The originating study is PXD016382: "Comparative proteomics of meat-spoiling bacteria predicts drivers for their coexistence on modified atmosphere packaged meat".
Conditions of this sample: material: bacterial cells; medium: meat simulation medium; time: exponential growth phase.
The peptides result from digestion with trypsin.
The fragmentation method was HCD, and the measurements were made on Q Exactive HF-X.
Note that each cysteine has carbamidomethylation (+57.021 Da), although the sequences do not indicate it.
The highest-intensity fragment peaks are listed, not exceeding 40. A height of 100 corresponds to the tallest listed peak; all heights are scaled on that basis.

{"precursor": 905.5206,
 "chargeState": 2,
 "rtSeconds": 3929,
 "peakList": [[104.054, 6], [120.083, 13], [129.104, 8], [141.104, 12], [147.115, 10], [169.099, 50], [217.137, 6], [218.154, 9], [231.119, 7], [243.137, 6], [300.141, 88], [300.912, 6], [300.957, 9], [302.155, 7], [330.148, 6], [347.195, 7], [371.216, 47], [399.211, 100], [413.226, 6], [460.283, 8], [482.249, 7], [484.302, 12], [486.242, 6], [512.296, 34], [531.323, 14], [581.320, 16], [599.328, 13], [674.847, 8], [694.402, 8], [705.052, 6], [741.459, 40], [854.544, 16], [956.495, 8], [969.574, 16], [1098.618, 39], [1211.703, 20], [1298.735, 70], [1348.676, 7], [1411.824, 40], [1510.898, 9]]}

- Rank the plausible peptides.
  PAMVISIEDLPIALEAK, probability 0.99

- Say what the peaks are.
  104.054 immonium M | 129.104 y1-18 | 141.104 a2 | 147.115 y1 | 169.099 b2 | 218.154 y2 | 231.119 internal MV | 243.137 internal IE | 300.141 b3 | 302.155 internal AMV | 347.195 y3 | 371.216 a4 | 399.211 b4 | 460.283 y4 | 484.302 a5 | 512.296 b5 | 531.323 y5 | 581.320 b6-18 | 599.328 b6 | 694.402 b7-18 | 741.459 y7 | 854.544 y8 | 956.495 b9 | 969.574 y9 | 1098.618 y10 | 1211.703 y11 | 1298.735 y12 | 1411.824 y13 | 1510.898 y14

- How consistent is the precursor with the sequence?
  By calculation the m/z is 905.5052, which means an error of +17.0 ppm.

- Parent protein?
  D-alanine--D-alanyl carrier protein ligase (dltA, A0AAW8RBK6, Carnobacterium divergens), residues 102 to 118.